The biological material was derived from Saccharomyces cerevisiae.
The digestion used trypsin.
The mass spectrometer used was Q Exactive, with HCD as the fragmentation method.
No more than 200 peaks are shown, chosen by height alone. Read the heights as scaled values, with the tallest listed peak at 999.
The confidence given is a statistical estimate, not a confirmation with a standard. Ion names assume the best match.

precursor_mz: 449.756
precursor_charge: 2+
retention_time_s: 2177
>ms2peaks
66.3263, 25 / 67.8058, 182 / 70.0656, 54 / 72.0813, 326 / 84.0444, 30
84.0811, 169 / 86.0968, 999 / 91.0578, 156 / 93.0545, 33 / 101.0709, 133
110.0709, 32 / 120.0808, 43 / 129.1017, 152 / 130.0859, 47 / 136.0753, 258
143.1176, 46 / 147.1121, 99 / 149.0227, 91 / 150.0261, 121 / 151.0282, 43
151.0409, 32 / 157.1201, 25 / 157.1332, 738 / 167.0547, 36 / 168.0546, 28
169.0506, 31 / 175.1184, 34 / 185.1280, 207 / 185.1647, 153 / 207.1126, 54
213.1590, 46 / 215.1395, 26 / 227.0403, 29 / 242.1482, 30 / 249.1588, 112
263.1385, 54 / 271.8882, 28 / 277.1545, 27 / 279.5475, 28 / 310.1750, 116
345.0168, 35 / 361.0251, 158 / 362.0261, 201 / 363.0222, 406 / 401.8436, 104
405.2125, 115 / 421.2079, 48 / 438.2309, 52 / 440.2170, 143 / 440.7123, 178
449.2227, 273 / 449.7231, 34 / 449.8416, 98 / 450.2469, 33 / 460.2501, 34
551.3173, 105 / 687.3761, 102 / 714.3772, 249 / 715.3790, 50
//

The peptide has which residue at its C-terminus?
Residue: lysine (K).

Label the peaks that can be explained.
84.0444  Imm-Q-NH3
84.0811  Imm-K-NH3
86.0968  Imm-L/I
101.0709  Imm-Q
129.1017  y1-H2O
130.0859  y1-NH3
136.0753  Imm-Y
147.1121  y1
157.1332  a2
185.1280  b2
242.1482  internal LQ
249.1588  internal LY-CO
277.1545  internal LY
310.1750  y2
405.2125  internal YLQ
421.2079  y3-NH3
438.2309  y3
551.3173  y4
714.3772  y5
715.3790  y5 M+1

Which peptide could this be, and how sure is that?
1. ALYLQYK	99%

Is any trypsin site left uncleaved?
Zero.

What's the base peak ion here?
Peak m/z 86.0968 -> Imm-L/I: the immonium ion of leucine or isoleucine.